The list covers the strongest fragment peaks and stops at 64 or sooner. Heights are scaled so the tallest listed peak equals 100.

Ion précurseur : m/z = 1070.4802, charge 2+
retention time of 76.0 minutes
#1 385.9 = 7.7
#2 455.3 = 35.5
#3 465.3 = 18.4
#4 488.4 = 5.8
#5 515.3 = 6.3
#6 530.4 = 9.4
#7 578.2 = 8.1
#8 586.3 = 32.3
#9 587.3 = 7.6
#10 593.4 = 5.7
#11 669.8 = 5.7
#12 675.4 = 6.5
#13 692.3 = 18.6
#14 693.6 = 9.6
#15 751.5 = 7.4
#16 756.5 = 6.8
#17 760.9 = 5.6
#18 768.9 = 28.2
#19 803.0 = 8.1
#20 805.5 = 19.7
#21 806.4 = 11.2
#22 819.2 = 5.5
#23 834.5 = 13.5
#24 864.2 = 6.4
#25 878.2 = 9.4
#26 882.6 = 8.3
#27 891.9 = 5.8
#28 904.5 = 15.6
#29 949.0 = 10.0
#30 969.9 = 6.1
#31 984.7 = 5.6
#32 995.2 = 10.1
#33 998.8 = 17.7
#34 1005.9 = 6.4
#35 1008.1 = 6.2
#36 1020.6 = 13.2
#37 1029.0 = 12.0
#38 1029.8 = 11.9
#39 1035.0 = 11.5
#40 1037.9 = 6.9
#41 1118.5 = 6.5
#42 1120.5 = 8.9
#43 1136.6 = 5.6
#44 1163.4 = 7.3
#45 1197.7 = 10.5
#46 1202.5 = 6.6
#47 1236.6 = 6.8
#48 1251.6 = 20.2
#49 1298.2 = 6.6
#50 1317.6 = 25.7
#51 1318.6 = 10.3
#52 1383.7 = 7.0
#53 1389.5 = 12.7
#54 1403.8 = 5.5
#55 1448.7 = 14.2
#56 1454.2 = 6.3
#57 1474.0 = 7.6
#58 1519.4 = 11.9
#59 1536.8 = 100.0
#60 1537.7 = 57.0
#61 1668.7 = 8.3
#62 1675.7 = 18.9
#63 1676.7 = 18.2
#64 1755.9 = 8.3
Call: [Formyl]-SGAAASMPGMMDTVLNLGM[Oxidation]NK
P(correct): 45%
Also possible: S[Formyl]GAAASMPGMMDTVLNLGM[Oxidation]NK [25%]; SGAAAS[Formyl]MPGMMDTVLNLGM[Oxidation]NK [10%]; none of these [20%]
From protein: pyruvate, phosphate dikinase (TCDM_00696, V5BBD4)
Residues: 98-118
Taxon: Trypanosoma cruzi
Measured neutral mass: 2138.946 Da
Annotated peaks, taking the likeliest candidate:
* 455.3 = b6-H2O
* 465.3 = y4
* 578.2 = y5
* 586.3 = b7-H2O
* 587.3 = b7-H2O 13C
* 675.4 = y6-NH3
* 692.3 = y6
* 768.9 = y14 2+
* 805.5 = y7
* 806.4 = y7 13C
* 834.5 = y15 2+
* 878.2 = y16 2+
* 904.5 = y8
* 949.0 = y18 2+
* 984.7 = y19 2+
* 1020.6 = b11
* 1120.5 = y10
* 1236.6 = b13
* 1251.6 = y11
* 1317.6 = b14-H2O
* 1318.6 = b14-H2O 13C
* 1448.7 = b15
* 1536.8 = y14
* 1537.7 = y14 13C
* 1675.7 = b17
* 1676.7 = b17 13C

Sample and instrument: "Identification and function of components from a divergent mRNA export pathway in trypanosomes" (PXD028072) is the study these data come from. Derived from Trypanosoma cruzi Dm28c. Sample details: strain: Dm28c; genotype: wild type. enzyme=trypsin. Source instrument: LTQ Orbitrap XL ETD. MS2 resolution: low (0.5 m/z tolerance).